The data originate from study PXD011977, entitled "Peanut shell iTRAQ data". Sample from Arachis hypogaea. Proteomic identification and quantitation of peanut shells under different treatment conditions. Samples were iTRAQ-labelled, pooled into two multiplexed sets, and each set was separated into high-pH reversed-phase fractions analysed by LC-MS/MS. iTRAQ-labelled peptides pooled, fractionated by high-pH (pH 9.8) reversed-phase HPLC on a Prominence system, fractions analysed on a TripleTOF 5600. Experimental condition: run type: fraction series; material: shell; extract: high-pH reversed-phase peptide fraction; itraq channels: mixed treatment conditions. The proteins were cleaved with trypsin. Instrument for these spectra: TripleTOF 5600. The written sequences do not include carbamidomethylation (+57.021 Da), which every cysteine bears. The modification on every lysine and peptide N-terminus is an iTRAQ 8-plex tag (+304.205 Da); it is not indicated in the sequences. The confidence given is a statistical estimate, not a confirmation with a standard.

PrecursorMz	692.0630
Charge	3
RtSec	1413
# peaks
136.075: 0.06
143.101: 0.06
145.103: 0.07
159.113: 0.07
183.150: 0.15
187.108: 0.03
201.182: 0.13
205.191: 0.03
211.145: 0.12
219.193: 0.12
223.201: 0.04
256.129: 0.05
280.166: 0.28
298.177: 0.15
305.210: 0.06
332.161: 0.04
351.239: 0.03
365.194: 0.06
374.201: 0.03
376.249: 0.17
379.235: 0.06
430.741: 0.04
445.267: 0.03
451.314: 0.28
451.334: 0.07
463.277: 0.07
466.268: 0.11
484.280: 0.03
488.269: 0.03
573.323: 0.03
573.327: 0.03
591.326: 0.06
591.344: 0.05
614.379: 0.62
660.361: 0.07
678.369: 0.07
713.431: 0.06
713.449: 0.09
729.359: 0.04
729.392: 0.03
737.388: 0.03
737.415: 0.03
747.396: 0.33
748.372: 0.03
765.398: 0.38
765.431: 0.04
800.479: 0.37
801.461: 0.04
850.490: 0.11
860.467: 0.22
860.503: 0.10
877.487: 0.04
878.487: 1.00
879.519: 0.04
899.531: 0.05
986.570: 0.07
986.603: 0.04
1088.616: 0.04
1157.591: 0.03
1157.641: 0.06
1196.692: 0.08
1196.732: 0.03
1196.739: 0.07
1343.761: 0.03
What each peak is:
m/z 451.31: y1+
m/z 614.38: y2+
m/z 713.45: y3+
m/z 800.48: y4+
m/z 986.57: y6+
m/z 1196.73: y8+
m/z 376.25: b1+
m/z 463.28: b2+
m/z 591.34: b3+
m/z 678.37: b4+
m/z 765.40: b5+
m/z 878.49: b6+
m/z 1088.62: b8+
m/z 445.27: b2-H2O+
m/z 573.33: b3-H2O+
m/z 660.36: b4-H2O+
m/z 747.40: b5-H2O+
m/z 748.37: b5-NH3+
m/z 860.47: b6-H2O+
m/z 1157.64: b9-H2O+
m/z 1343.76: b11-H2O+
m/z 850.49: a6+
m/z 159.11: internal SV-CO
m/z 183.15: internal IP-CO
m/z 187.11: internal SV
m/z 211.15: internal IP
m/z 280.17: internal SIP-H2O
m/z 298.18: internal SIP
m/z 136.08: immonium Y
m/z 305.21: intact tag
Best hit: ASQSSIPLSVSVYK 0.99
Modifications: only the fixed ones; Calculated monoisotopic mass: 2073.1931 Da; Precursor error: -12.5 ppm; Intensity explained: 74%; Bond coverage: 11 of 13; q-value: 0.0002; Order taken from the database: P7-L8, S9-V10